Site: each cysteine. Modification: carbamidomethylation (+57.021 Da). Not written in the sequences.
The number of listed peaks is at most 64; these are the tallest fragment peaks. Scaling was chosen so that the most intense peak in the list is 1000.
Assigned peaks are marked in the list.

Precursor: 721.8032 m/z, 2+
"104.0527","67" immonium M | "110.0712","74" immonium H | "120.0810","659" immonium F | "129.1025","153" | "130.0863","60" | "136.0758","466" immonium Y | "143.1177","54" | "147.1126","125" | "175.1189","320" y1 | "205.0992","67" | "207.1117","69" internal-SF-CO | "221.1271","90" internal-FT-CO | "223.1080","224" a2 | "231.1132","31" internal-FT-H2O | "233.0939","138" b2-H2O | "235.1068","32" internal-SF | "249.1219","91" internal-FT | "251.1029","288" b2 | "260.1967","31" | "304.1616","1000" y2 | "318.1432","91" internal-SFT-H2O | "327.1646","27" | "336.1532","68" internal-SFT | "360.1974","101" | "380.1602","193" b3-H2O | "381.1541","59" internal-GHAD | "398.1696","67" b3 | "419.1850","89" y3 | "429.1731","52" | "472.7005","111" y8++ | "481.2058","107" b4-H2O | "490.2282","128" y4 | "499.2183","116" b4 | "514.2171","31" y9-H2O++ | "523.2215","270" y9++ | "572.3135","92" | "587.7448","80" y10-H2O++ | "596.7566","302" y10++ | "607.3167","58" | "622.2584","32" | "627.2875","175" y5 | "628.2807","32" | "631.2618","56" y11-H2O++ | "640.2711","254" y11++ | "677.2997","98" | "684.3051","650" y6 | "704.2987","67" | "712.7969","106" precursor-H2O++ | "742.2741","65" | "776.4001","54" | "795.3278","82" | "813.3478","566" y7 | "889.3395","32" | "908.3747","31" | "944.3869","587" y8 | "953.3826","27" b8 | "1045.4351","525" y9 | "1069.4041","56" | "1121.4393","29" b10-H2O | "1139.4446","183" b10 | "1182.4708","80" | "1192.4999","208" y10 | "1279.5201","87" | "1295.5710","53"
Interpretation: YSFTMEGHADER, probability 0.99
Calculated mass: 1441.5932 Da
Mass error: -1.0 ppm
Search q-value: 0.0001
Observed mass: 1441.592 Da

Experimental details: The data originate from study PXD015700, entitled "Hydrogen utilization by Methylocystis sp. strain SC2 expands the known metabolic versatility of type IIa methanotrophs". The sample was sourced from Methylocystis hydrogenophila. The enzyme used for digestion was trypsin. Which instrument? Q Exactive.